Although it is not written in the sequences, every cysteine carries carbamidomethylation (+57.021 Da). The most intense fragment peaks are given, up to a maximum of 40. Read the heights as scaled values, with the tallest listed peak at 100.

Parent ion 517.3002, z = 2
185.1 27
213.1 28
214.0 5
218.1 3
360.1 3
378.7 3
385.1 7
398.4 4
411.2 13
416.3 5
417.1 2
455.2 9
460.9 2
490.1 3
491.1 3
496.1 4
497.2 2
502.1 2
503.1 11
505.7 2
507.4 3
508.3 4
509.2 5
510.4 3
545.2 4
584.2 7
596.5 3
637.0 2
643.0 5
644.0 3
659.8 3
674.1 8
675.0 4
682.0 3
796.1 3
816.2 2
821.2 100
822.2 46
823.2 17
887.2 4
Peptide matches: {"IVFEEVVAK": "99%"}
Mods: none
Formula: C49H80N10O14
Monoisotopic mass: 1032.5855 Da
Precursor error: +0.3 ppm
Matched intensity: 66%
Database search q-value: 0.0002
Order taken from the database: I1-V2, E5-V7
Ions assigned: y7 = 821.2 | y7 isotope = 822.2 | b2 = 213.1 | a2 = 185.1 | y7²⁺ = 411.2 | y6 = 674.1 | y6 isotope = 675.0 | y5 = 545.2 | b8 = 887.2 | b3 = 360.1 | y2 = 218.1 | b7 = 816.2

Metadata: Cleaved with trypsin. Fragmentation: CID. Fragments were measured at unit resolution, so match them within 0.5 m/z.